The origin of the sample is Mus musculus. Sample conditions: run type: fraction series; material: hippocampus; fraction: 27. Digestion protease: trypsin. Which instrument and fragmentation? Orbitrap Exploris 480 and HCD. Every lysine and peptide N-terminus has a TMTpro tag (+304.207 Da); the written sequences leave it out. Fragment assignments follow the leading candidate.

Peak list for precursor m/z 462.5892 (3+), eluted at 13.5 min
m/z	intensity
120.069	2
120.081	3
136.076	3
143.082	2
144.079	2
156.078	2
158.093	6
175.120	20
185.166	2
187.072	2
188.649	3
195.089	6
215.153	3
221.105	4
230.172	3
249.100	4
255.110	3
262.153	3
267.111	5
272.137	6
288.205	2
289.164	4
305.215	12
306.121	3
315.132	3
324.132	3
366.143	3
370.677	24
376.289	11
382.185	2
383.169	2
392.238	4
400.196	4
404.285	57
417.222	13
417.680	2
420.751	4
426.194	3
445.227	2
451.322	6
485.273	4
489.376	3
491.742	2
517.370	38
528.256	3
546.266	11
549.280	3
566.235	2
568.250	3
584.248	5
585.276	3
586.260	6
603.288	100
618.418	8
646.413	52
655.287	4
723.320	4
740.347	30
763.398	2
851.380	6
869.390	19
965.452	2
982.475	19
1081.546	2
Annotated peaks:
175.120  y1
289.164  y2
417.222  y3
546.266  y4
603.288  y5
740.347  y6
370.677  y6²⁺
869.390  y7
982.475  y8
491.742  y8²⁺
404.285  b1
517.370  b2
646.413  b3
392.238  b4²⁺
420.751  b5²⁺
485.273  b6²⁺
158.093  y1-NH3
272.137  y2-NH3
400.196  y3-NH3
528.256  y4-H2O
585.276  y5-H2O
586.260  y5-NH3
723.320  y6-NH3
851.380  y7-H2O
426.194  y7-H2O²⁺
965.452  y8-NH3
376.289  a1
489.376  a2
618.418  a3
187.072  internal-GE
195.089  internal-HG
249.100  internal-EH-H2O
267.111  internal-EH
306.121  internal-EHG-H2O
315.132  internal-GEQ
324.132  internal-EHG
305.215  whole tag
Top candidate: VIEHGEQNR - 0.99
Chemical formula: C52[13C]7H97N17[15N]2O19; Calculated mass: 1384.7384 Da; Error: +5.3 ppm; Bond coverage: 8 of 8; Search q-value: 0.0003; Neutral mass: 1384.746 Da; Stretches of unproven order: none